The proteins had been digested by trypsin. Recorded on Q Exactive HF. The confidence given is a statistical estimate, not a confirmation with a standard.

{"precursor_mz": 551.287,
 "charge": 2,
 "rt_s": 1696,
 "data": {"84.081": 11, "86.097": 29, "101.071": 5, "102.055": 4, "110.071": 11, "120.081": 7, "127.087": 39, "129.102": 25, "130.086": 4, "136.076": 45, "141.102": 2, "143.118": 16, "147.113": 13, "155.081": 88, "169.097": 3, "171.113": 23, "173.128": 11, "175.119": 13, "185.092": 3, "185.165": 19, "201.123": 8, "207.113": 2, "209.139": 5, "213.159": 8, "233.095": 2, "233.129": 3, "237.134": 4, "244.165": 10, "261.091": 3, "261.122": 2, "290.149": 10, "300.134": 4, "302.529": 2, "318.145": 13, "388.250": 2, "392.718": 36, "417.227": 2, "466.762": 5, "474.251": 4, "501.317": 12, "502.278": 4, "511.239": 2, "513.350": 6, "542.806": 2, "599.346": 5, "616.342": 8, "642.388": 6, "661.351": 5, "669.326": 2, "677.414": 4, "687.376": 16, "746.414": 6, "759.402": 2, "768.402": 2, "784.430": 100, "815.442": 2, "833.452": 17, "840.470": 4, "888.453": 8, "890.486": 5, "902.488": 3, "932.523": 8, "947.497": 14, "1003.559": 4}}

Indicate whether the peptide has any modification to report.
Negative.

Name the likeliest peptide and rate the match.
1) GPYPADQVVR	99%

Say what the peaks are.
immonium Q 101.071
a2 127.087
immonium Y 136.076
PA-CO internal 141.102
b2 155.081
PA internal 169.097
y1 175.119
PY-CO internal 233.129
PY internal 261.122
a3 290.149
b3-H2O 300.134
b3 318.145
y7(2+) 392.718
y8(2+) 474.251
y4 501.317
y5 616.342
y6 687.376
y7 784.430
y8 947.497

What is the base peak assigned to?
Peak at m/z 784.430, assigned y7: the last 7 residues (PADQVVR), charge 1+.

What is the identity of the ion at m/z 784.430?
The identity of the m/z 784.430 peak is y7: the last 7 residues (PADQVVR), charge 1+.

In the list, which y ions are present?
y1, y4, y5, y6, y7 and y8.

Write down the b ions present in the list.
b2 and b3.